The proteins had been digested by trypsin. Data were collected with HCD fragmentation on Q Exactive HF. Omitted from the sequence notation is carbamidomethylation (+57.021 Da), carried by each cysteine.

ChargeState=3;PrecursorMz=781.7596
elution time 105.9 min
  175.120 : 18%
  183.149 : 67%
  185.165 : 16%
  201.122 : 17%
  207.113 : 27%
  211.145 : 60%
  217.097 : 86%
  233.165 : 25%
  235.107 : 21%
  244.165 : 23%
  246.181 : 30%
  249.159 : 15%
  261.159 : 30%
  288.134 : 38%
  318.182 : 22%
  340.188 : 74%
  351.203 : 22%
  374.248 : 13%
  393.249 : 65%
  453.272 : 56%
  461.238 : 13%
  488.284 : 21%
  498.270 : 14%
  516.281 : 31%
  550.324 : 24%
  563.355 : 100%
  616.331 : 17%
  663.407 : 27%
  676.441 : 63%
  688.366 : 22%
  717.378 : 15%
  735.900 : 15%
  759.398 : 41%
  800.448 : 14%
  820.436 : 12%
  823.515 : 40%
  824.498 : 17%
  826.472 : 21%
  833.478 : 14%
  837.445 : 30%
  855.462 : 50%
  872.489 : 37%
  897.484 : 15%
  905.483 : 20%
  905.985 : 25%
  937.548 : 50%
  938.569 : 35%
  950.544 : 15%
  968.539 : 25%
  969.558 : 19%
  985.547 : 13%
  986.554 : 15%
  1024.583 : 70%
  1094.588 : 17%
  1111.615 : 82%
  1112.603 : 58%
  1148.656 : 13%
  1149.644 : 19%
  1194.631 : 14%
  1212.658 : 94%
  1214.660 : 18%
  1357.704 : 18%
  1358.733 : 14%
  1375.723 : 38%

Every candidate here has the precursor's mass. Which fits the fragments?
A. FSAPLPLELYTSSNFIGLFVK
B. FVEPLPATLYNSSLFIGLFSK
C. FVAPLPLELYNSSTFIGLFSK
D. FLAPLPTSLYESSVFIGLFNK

FSAPLPLELYTSSNFIGLFVK, labeled A. The b and y ion matches total 15 for A, 5 for B, 1 for C and 4 for D.

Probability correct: 0.99
Explained peaks: 563.355 y5, 1212.658 y11, 217.097 b2-H2O, 1111.615 y10, 340.188 internal PLE, 1024.583 y9, 183.149 internal PL-CO, 393.249 y3, 676.441 y6, 211.145 internal PL, 453.272 internal LPLE, 855.462 b8, 937.548 y8, 823.515 y7, 288.134 b3-H2O, 1375.723 y12, 516.281 b5, 261.159 internal FI, 837.445 b8-H2O, 246.181 y2, 663.407 internal PLPLEL, 207.113 a2, 905.985 y16-NH3 2+, 233.165 internal FI-CO, 968.539 b9, 550.324 internal PLPLE, 318.182 internal FIG, 688.366 y12 2+, 488.284 a5, 235.107 b2, 1357.704 y12-H2O, 616.331 internal PLELY, 1094.588 y10-NH3, 735.900 y13-H2O 2+, 717.378 internal PLELYT, 498.270 b5-H2O